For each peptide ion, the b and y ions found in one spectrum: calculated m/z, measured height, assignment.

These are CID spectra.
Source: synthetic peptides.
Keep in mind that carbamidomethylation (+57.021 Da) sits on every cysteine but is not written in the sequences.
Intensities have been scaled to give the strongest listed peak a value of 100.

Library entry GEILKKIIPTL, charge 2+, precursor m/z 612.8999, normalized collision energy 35
187.071	3	b2
233.150	7	y2
271.171	1	b5^2
300.155	15	b3
330.202	56	y3
391.760	1	b7^2
406.784	1	y7^2
413.239	7	b4
443.286	12	y4
448.302	1	b8^2
463.326	6	y8^2
496.829	5	b9^2
519.868	33	y9^2
541.334	3	b5
547.353	13	b10^2
556.370	17	y5
584.389	2	y10^2
669.429	4	b6
684.465	13	y6
782.513	19	b7
812.560	18	y7
895.598	100	b8
925.644	10	y8
992.650	1	b9
1038.729	1	y9
1093.698	1	b10

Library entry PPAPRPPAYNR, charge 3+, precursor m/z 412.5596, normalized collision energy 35
175.119	1	y1
195.113	1	b2
226.616	1	y3^2
260.156	1	b5^2
262.135	1	y4^2
266.150	1	b3
289.162	1	y2
308.682	1	b6^2
310.661	1	y5^2
357.208	1	b7^2
359.188	2	y6^2
363.203	1	b4
392.727	1	b8^2
437.238	1	y7^2
452.225	1	y3
474.259	1	b9^2
485.764	17	y8^2
519.304	1	b5
521.283	15	y9^2
523.262	1	y4
531.280	1	b10^2
569.809	100	y10^2
616.357	1	b6
620.315	1	y5
713.409	1	b7
717.368	1	y6
784.446	1	b8
947.510	1	b9

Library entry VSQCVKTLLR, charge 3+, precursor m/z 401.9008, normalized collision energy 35
175.119	3	y1
187.108	5	b2
201.147	1	y3^2
251.671	1	y4^2
288.203	2	y2
315.166	1	b3
315.719	2	y5^2
351.684	1	b6^2
365.253	1	y6^2
401.287	1	y3
402.208	1	b7^2
445.268	5	y7^2
458.750	1	b8^2
475.197	1	b4
502.335	4	y4
509.297	27	y8^2
515.292	1	b9^2
552.813	100	y9^2
574.265	1	b5
630.430	1	y5
702.360	1	b6
729.498	1	y6
803.408	1	b7
889.529	1	y7
916.492	1	b8

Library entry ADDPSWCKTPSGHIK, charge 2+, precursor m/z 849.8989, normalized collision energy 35
260.197	1	y2
302.098	1	b3
370.208	1	y7^2
397.256	1	y3
399.151	1	b4
434.256	1	y8^2
454.277	1	y4
480.698	1	b8^2
486.183	1	b5
514.271	1	y9^2
531.221	1	b9^2
541.309	1	y5
579.748	1	b10^2
607.311	3	y10^2
623.264	1	b11^2
638.362	12	y6
650.827	3	y11^2
651.775	1	b12^2
672.262	9	b6
699.353	100	y12^2
720.304	6	b13^2
739.410	7	y7
756.867	27	y13^2
776.846	8	b14^2
814.380	3	y14^2
832.293	16	b7
867.505	3	y8
960.388	1	b8
1027.535	7	y9
1061.436	4	b9
1158.488	1	b10
1213.615	1	y10
1245.521	1	b11
1300.647	1	y11
1302.542	1	b12
1397.699	1	y12
1439.601	1	b13
1552.685	1	b14

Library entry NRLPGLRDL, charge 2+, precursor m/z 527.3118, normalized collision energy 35
241.148	1	b4^2
247.129	2	y2
271.151	11	b2
287.171	1	y5^2
326.200	2	b6^2
335.698	2	y6^2
384.235	10	b3
392.240	1	y7^2
403.230	2	y3
404.251	21	b7^2
461.764	100	b8^2
481.288	3	b4
516.314	1	y4
538.310	2	b5
573.336	1	y5
651.394	7	b6
670.388	24	y6
783.472	12	y7
807.495	1	b7
922.522	1	b8
939.573	1	y8

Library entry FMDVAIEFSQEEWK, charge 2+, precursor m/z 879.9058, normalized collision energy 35
279.116	2	b2
333.192	11	y2
394.143	14	b3
462.235	9	y3
477.222	1	y7^2
493.212	8	b4
541.743	1	y8^2
564.249	22	b5
591.277	19	y4
598.285	1	y9^2
677.333	36	b6
683.338	1	y11^2
719.336	22	y5
740.851	2	y12^2
806.368	79	y6
806.372	79	y13^2
806.375	79	b7
953.436	84	y7
953.444	84	b8
1040.476	12	b9
1082.479	100	y8
1168.534	10	b10
1195.563	55	y9
1266.600	44	y10
1297.577	14	b11
1365.668	5	y11
1426.620	17	b12
1480.695	8	y12
1612.699	12	b13

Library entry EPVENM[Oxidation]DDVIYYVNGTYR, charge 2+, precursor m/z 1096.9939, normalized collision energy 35
338.182	1	y2
439.230	1	y3
455.214	1	b4
496.251	8	y4
569.257	1	b5
610.294	43	y5
624.325	1	y10^2
681.838	1	y11^2
709.363	43	y6
716.292	1	b6
739.352	1	y12^2
831.319	1	b7
869.891	5	y14^2
872.426	75	y7
934.412	3	y15^2
946.346	4	b8
983.946	4	y16^2
1032.473	5	y17^2
1035.489	100	y8
1045.414	7	b9
1148.573	46	y9
1158.498	9	b10
1247.642	9	y10
1321.562	4	b11
1362.669	8	y11
1477.696	8	y12
1484.625	4	b12
1583.693	3	b13
1624.731	6	y13
1697.736	1	b14
1738.774	5	y14
1855.805	1	b16
1867.817	3	y15
1966.885	1	y16

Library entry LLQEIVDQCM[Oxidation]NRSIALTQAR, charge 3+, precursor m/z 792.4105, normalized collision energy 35
227.175	1	b2
238.135	1	y4^2
246.156	1	y2
330.195	1	y6^2
355.234	4	b3
374.215	3	y3
430.253	1	y8^2
475.262	7	y4
484.277	11	b4
508.304	4	y9^2
565.325	6	y10^2
588.346	12	y5
597.361	16	b5
638.843	8	y11^2
659.383	40	y6
696.429	18	b6
718.858	25	y12^2
758.866	18	b12^2
772.468	9	y7
782.888	25	y13^2
802.382	5	b13^2
811.456	5	b7
840.401	73	y14^2
858.924	9	b14^2
859.500	18	y8
889.935	100	y15^2
894.443	12	b15^2
939.515	5	b8
946.477	30	y16^2
950.985	9	b16^2
1015.601	1	y9
1075.028	28	y18^2
1099.545	2	b9
1101.056	2	b19^2
1131.570	1	y19^2
1246.581	1	b10
1360.624	1	b11
1436.710	1	y12
1603.757	1	b13

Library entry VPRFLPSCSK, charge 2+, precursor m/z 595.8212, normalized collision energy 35
197.128	1	b2
234.145	15	y2
307.195	1	b5^2
346.176	1	y6^2
353.230	10	b3
394.175	14	y3
399.237	4	b7^2
479.252	5	b8^2
481.208	9	y4
497.761	14	y8^2
500.298	14	b4
522.768	4	b9^2
546.287	36	y9^2
578.260	100	y5
613.382	100	b5
691.344	6	y6
710.435	7	b6
797.467	25	b7
838.413	18	y7
957.497	33	b8
994.514	3	y8
1044.530	31	b9
1091.567	3	y9

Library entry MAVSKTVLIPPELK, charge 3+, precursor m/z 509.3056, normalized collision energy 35
147.113	1	y1
195.123	1	y3^2
203.085	7	b2
243.650	1	y4^2
259.144	1	b5^2
260.197	4	y2
292.176	28	y5^2
302.153	4	b3
348.718	6	y6^2
359.202	1	b7^2
389.185	2	b4
389.239	2	y3
405.260	1	y7^2
415.744	13	b8^2
454.794	1	y8^2
472.286	37	b9^2
486.292	6	y4
517.280	1	b5
520.812	1	b10^2
569.339	1	b11^2
569.366	1	y10^2
583.345	100	y5
612.882	7	y11^2
618.328	1	b6
633.860	3	b12^2
662.416	50	y12^2
690.402	1	b13^2
696.429	10	y6
697.935	21	y13^2
717.396	4	b7
809.513	3	y7
830.480	26	b8
908.582	1	y8
943.565	11	b9
1009.629	1	y9
1137.670	1	b11
1137.724	1	y10
1224.756	1	y11
1266.713	1	b12

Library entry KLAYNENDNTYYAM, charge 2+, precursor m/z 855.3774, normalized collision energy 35
242.186	1	b2
313.223	3	b3
384.159	15	y3
417.211	1	b7^2
476.287	13	b4
547.222	11	y4
582.270	2	b10^2
590.330	4	b5
648.270	3	y5
663.802	16	b11^2
719.372	16	b6
745.333	59	b12^2
762.313	7	y6
780.852	100	b13^2
833.415	18	b7
877.340	2	y7
948.442	8	b8
991.383	6	y8
1062.485	9	b9
1120.425	4	y9
1163.533	24	b10
1234.468	5	y10
1326.596	68	b11
1397.531	6	y11
1468.568	3	y12
1489.659	27	b12
1560.697	2	b13
1581.653	1	y13

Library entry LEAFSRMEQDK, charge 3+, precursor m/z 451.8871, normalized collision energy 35
147.113	1	y1
243.134	11	b2
260.124	1	y4^2
262.140	1	y2
314.171	1	b3
325.644	1	y5^2
352.690	1	b6^2
390.198	1	y3
403.695	1	y6^2
418.210	1	b7^2
447.211	1	y7^2
461.239	1	b4
482.731	1	b8^2
519.241	1	y4
520.745	8	y8^2
546.761	1	b9^2
548.271	1	b5
556.264	100	y9^2
604.274	1	b10^2
620.785	17	y10^2
650.281	1	y5
704.373	1	b6
835.413	1	b7
893.415	1	y7
964.456	1	b8

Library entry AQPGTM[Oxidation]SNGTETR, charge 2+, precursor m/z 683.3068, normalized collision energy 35
200.103	1	b2
276.167	1	y2
297.156	1	b3
354.177	1	b4
405.209	1	y3
455.225	1	b5
456.198	1	y8^2
506.257	1	y4
506.722	1	y9^2
535.233	1	y10^2
563.278	1	y5
583.759	100	y11^2
602.260	1	b6
647.788	1	y12^2
677.321	1	y6
764.353	1	y7
803.335	1	b8
860.357	1	b9
911.389	1	y8
961.404	1	b10
1012.436	1	y9
1069.458	1	y10
1090.447	1	b11
1166.511	12	y11
1191.495	1	b12

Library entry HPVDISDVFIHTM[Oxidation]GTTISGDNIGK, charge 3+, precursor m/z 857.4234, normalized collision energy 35
302.158	1	y6^2
317.218	11	y3
325.169	1	b6^2
334.187	1	b3
345.674	1	y7^2
402.217	1	y8^2
431.261	32	y4
432.217	10	b8^2
449.214	4	b4
452.740	1	y9^2
531.775	1	y11^2
546.288	4	y5
562.293	8	b10^2
562.298	8	b5
603.310	22	y6
605.293	3	y12^2
630.822	17	b11^2
649.330	7	b6
655.816	8	y13^2
681.346	8	b12^2
690.342	48	y7
724.346	70	y14^2
754.864	8	b13^2
764.357	20	b7
783.375	4	b14^2
803.426	32	y8
863.426	6	b8
903.956	100	y17^2
904.473	100	y9
940.964	13	b17^2
984.480	5	b18^2
1004.986	20	y19^2
1005.521	35	y10
1010.494	8	b9
1012.991	3	b19^2
1062.543	62	y11
1119.041	85	y21^2
1123.578	21	b10
1184.068	13	b22^2
1209.578	34	y12
1260.637	4	b11
1310.626	39	y13
1447.685	13	y14
1508.720	1	b13
1560.769	2	y15
1565.742	1	b14
1707.837	2	y16
1806.906	3	y17
1880.921	1	b17
1921.932	1	y18